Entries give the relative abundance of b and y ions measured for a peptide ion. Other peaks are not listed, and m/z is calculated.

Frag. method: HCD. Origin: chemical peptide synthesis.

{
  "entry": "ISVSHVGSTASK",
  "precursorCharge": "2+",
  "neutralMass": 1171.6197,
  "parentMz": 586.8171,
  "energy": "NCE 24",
  "data": [[147.113, 17, "y1"], [201.123, 17, "b2"], [234.145, 8, "y2"], [387.224, 8, "b4"], [393.709, 17, "y8(2+)"], [437.225, 42, "y9(2+)"], [486.759, 83, "y10(2+)"], [493.262, 17, "y5"], [524.283, 17, "b5"], [530.275, 100, "y11(2+)"], [550.283, 58, "y6"], [623.351, 33, "b6"], [649.352, 42, "y7"], [786.410, 33, "y8"], [873.442, 67, "y9"], [939.489, 8, "b10"], [972.511, 17, "y10"], [1026.521, 17, "b11"], [1059.543, 8, "y11"]]
}

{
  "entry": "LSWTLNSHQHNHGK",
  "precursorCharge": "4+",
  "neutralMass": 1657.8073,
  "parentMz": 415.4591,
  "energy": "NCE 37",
  "data": [[147.113, 59, "y1"], [201.123, 47, "b2"], [204.134, 100, "y2"], [341.193, 95, "y3"], [402.200, 5, "b10(3+)"], [429.210, 38, "y7(2+)"], [455.236, 59, "y4"], [470.238, 9, "b8(2+)"], [472.726, 36, "y8(2+)"], [529.747, 39, "y9(2+)"], [586.289, 19, "y10(2+)"], [592.295, 60, "y5"], [636.813, 35, "y11(2+)"], [720.354, 27, "y6"], [857.413, 31, "y7"], [944.445, 28, "y8"], [1058.487, 26, "y9"]]
}

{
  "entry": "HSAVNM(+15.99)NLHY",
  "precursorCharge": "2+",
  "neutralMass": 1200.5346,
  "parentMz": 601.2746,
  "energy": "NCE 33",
  "data": [[182.081, 4, "y1"], [225.098, 89, "b2"], [296.135, 15, "b3"], [319.140, 100, "y2"], [328.645, 7, "b6(2+)"], [385.666, 8, "b7(2+)"], [395.204, 15, "b4"], [432.224, 10, "y3"], [442.208, 4, "b8(2+)"], [509.247, 13, "b5"], [510.738, 19, "b9(2+)"], [546.267, 9, "y4"], [656.282, 10, "b6"], [693.302, 6, "y5"], [770.325, 31, "b7"], [807.345, 14, "y6"], [883.409, 54, "b8"], [906.414, 11, "y7"], [977.451, 25, "y8"], [1064.483, 36, "y9"]]
}